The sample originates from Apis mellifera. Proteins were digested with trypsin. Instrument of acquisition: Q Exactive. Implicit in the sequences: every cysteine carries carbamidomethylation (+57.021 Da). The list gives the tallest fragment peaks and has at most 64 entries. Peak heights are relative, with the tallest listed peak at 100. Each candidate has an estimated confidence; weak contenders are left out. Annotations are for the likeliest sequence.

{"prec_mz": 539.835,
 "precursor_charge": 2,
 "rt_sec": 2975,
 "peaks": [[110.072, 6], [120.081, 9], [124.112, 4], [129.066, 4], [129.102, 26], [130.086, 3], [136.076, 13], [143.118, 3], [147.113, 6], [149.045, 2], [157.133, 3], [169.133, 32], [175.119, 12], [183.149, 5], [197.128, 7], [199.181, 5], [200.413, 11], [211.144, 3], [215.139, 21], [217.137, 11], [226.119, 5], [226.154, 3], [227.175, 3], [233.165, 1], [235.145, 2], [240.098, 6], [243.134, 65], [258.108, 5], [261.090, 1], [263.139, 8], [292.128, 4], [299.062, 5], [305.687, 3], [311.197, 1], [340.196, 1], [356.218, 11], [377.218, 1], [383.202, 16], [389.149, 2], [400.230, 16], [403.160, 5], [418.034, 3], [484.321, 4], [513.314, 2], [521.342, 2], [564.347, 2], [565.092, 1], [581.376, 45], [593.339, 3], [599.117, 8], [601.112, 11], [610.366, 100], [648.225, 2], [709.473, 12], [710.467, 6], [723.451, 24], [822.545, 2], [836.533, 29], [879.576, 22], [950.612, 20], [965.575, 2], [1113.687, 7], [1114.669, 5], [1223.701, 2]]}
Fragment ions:
175.119: y1
400.230: y3
513.314: y4
610.366: y5
305.687: y5²⁺
723.451: y6
836.533: y7
965.575: y8
243.134: b2
356.218: b3
383.202: y3-NH3
593.339: y5-NH3
215.139: a2
183.149: LP-CO internal
199.181: IL-CO internal
211.144: LP internal
226.119: PQ internal
227.175: IL internal
Candidate peptides:
- LEILPLPQR (prob. 0.99)
Elemental formula: C50H87N13O13
Monoisotopic mass: 1077.6546 Da
Share of listed intensity explained: 49%
Backbone bonds with an ion: 7 of 8
From protein: Uncharacterized protein LOC408696 (408696, A0A7M7RB67)
Position in protein: 180-188
Residues the ladder does not order: P7-Q8
Likely interfering peptide: LMEQYAGIKPPVLR [z=3] - y4 484.321, y5 581.376, y6 709.473, y8 879.576, y9 950.612